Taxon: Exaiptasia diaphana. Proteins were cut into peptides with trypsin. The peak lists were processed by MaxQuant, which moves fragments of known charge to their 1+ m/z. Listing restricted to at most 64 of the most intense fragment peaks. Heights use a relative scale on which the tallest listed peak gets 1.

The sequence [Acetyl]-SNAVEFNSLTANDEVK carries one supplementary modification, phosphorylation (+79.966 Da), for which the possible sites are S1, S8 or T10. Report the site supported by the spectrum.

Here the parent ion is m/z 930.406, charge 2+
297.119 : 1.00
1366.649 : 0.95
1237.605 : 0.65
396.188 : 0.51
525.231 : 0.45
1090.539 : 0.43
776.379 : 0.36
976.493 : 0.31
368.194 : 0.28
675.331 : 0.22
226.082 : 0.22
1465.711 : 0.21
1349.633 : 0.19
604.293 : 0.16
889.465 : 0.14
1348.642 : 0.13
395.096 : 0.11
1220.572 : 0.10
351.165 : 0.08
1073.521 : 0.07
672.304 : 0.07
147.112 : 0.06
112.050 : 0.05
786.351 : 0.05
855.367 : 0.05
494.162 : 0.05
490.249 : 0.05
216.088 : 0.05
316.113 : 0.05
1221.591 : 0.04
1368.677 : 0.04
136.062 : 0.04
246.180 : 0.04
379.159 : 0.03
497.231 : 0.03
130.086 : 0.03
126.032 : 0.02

The site turns out to be S1: [Acetyl]-S[Phospho]NAVEFNSLTANDEVK. Modification at S1 explains y(10) at 1090.539, y(11) at 1237.605 and y(12) at 1366.649; modification at S8 does not. Placement on S1 fits y(10) at 1090.539, y(11) at 1237.605 and y(12) at 1366.649; placement on T10 does not.

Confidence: 99%
Ions assigned:
m/z 130.086: y(1)-NH3
m/z 147.112: y(1)
m/z 226.082: b(2)-H3PO4
m/z 246.180: y(2)
m/z 297.119: b(3)-H3PO4
m/z 395.096: b(3)
m/z 396.188: b(4)-H3PO4
m/z 490.249: y(4)
m/z 494.162: b(4)
m/z 525.231: b(5)-H3PO4
m/z 604.293: y(5)
m/z 672.304: b(6)-H3PO4
m/z 675.331: y(6)
m/z 776.379: y(7)
m/z 889.465: y(8)
m/z 976.493: y(9)
m/z 1073.521: y(10)-NH3
m/z 1090.539: y(10)
m/z 1220.572: y(11)-NH3
m/z 1221.591: y(11)-NH3 M+1
m/z 1237.605: y(11)
m/z 1348.642: y(12)-H2O
m/z 1349.633: y(12)-NH3
m/z 1366.649: y(12)
m/z 1465.711: y(13)